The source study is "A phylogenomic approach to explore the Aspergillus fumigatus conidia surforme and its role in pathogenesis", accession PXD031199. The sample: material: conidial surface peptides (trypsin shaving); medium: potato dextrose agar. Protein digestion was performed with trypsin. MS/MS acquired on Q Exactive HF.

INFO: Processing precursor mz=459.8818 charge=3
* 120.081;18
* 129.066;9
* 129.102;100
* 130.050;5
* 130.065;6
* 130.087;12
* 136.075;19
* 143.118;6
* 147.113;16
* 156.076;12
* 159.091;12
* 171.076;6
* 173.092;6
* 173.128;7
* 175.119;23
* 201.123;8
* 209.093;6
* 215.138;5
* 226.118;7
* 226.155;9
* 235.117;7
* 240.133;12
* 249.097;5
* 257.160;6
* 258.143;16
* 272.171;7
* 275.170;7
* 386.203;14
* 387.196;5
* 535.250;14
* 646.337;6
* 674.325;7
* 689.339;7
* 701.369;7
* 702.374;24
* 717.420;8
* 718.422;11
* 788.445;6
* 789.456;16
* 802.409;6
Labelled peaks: y1 at 147.113, y2 at 275.170, y4 at 535.250, y1-H2O at 129.102, y1-NH3 at 130.087, y2-H2O at 257.160, y2-NH3 at 258.143, y3-H2O at 386.203, b2-NH3 at 226.118
Peptide call: NKEDAGDLMEQK [90%]
Calculated monoisotopic mass: 1376.6242 Da
Mass error: -0.5 ppm
Explained intensity: 39%
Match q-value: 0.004
Stretches of unproven order: N1-L8, M9-E10